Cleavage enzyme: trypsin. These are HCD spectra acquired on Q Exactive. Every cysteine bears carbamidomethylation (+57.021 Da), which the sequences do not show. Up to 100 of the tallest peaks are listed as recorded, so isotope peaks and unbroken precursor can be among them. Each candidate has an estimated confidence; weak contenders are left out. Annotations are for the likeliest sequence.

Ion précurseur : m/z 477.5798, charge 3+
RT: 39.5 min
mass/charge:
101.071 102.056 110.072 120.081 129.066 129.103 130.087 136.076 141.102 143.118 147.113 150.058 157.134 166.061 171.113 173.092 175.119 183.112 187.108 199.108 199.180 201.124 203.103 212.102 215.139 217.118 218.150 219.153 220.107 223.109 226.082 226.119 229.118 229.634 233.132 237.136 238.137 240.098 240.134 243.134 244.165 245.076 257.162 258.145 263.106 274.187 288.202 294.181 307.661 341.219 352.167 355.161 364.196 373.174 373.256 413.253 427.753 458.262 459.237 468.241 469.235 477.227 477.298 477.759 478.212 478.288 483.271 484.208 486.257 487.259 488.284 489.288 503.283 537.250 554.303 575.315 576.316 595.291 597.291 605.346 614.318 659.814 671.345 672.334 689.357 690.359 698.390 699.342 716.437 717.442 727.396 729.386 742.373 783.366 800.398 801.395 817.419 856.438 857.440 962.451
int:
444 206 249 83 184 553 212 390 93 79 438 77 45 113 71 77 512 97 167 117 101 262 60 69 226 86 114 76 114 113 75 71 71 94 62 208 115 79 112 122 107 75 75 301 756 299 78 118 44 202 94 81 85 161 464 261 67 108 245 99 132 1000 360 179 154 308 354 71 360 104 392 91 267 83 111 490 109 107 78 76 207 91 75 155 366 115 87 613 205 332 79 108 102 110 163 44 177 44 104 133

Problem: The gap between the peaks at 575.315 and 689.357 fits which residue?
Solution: For a gap of 114.042, the match is asparagine (N), with residue mass 114.043.

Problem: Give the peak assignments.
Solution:
* 175.119 = y(1) +R
* 274.187 = y(2) +V
* 373.256 = y(3) +V
* 488.284 = y(4) +D
* 575.315 = y(5) +S
* 689.357 = y(6) +N
* 817.419 = y(7) +Q
* 258.145 = b(2) +KE
* 373.174 = b(3) +D
* 486.257 = b(4) +I
* 614.318 = b(5) +Q
* 307.661 = b(5)²⁺
* 742.373 = b(6) +Q
* 257.162 = y(2)-NH3
* 671.345 = y(6)-H2O
* 672.334 = y(6)-NH3
* 240.134 = b(2)-H2O
* 355.161 = b(3)-H2O
* 468.241 = b(4)-H2O
* 597.291 = b(5)-NH3
* 458.262 = a(4)
* 101.071 = Q immonium
* 102.056 = E immonium
* 487.259 = b(4)+i
* 489.288 = y(4)+i
* 576.316 = y(5)+i
* 690.359 = y(6)+i

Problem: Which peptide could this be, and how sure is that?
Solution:
* KEDIQQNSDVVR	very strong